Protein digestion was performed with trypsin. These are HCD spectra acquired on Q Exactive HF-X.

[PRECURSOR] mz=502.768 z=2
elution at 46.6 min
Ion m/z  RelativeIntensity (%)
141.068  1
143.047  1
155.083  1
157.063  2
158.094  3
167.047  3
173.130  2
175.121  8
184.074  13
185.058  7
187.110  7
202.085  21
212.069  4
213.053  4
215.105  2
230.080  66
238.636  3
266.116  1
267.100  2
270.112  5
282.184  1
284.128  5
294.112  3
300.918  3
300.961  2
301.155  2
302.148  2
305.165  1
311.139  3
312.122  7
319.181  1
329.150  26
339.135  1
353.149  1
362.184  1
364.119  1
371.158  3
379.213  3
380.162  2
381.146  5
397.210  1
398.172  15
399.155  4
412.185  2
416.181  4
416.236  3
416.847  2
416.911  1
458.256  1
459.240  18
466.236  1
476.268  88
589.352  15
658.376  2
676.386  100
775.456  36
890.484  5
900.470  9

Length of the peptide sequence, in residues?
9 residues in total.

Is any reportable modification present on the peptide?
No, there is none to report.

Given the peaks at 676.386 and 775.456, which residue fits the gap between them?
The gap is 99.070, which matches valine (V), residue mass 99.068.

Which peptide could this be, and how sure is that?
NDVSIPGFR (0.99)

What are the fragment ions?
y6 = 676.386 | y4 = 476.268 | b2 = 230.080 | y7 = 775.456 | b3 = 329.150 | a2 = 202.085 | y4-17 = 459.240 | b4-18 = 398.172 | y5 = 589.352 | y1 = 175.121 | b3-17 = 312.122 | int VS = 187.110 | y8 = 890.484 | b2-17 = 213.053 | b4-17 = 399.155 | b2-18 = 212.069 | b4 = 416.181 | b3-18 = 311.139 | y3 = 379.213 | y4^2 = 238.636 | y1-17 = 158.094 | a3 = 301.155 | y6-18 = 658.376 | int DV = 215.105 | y2-17 = 305.165 | y4-18 = 458.256 | y3-17 = 362.184 | int PG = 155.083

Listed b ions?
b2, b3 and b4.

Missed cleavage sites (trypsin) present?
It has none.